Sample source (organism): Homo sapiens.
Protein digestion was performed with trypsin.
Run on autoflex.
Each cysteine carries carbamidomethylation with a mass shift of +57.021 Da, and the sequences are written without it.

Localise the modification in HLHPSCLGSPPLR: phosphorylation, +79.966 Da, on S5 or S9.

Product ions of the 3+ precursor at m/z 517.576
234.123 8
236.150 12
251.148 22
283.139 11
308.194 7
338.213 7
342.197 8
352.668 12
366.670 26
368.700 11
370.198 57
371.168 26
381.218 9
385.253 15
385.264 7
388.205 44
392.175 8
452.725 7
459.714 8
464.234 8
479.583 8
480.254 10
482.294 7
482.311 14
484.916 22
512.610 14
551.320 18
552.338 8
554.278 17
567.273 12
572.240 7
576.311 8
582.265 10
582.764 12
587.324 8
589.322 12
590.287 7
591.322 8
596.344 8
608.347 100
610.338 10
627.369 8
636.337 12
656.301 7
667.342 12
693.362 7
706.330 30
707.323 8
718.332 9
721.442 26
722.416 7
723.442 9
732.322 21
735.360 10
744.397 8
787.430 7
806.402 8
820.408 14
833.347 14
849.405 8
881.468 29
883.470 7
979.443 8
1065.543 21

Localized to S9: HLHPSCLGS[Phospho]PPLR. Modification at S9 explains b6++ at 366.670, y6 at 706.330 and b6 at 732.322; modification at S5 does not.

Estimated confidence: 0.99
Marked peaks: b2 251.148, internal PPL 308.194, b6++ 366.670, b3-H2O 370.198, y3 385.253, b3 388.205, y4 482.311, p-H3PO4+++ 484.916, y5-H3PO4 551.320, b5-H2O 554.278, y10++ 582.265, y10++ 13C 582.764, y6-H3PO4 608.347, y6 706.330, y7-H3PO4 721.442, b6 732.322, y8-H3PO4 881.468, y8 979.443, y10-H3PO4 1065.543